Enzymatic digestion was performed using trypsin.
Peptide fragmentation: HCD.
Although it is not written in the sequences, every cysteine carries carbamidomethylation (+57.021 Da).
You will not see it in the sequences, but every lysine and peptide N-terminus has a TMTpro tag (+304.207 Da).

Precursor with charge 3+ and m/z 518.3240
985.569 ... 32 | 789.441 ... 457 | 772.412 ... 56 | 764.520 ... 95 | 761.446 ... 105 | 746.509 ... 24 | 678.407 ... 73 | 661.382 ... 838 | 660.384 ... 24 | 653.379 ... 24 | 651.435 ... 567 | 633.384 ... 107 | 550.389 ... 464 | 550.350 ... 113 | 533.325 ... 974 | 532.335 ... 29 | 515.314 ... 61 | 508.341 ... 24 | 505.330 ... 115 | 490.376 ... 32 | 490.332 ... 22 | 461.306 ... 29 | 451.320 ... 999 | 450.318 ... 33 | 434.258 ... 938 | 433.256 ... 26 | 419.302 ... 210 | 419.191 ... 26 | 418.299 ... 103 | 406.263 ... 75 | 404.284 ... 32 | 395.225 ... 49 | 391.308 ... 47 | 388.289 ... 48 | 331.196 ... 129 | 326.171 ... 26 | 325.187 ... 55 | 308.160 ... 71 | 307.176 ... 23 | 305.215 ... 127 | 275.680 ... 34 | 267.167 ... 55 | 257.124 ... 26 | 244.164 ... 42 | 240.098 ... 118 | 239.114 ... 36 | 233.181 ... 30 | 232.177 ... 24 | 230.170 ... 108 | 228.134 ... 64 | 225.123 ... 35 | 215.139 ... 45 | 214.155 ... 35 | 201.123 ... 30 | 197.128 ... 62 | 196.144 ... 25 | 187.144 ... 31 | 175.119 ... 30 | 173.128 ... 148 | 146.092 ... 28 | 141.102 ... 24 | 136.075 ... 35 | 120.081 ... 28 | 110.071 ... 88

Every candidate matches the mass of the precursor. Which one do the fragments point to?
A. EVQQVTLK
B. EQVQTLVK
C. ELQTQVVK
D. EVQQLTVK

D, that is, EVQQLTVK. Count of matched b and y ions: 6 for A, 6 for B, 3 for C and 8 for D.

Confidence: 99%
Annotated peaks: 173.128: TV-CO internal, 187.144: LT-CO internal, 197.128: LT-H2O internal, 201.123: TV internal, 215.139: LT internal, 228.134: VQ internal, 257.124: QQ internal, 305.215: cleaved tag, 406.263: a1, 434.258: b1, 451.320: y1, 505.330: a2, 515.314: b2-H2O, 533.325: b2, 550.389: y2, 633.384: a3, 651.435: y3, 661.382: b3, 746.509: y4-H2O, 761.446: a4, 764.520: y4, 772.412: b4-NH3, 789.441: b4, 985.569: b6-H2O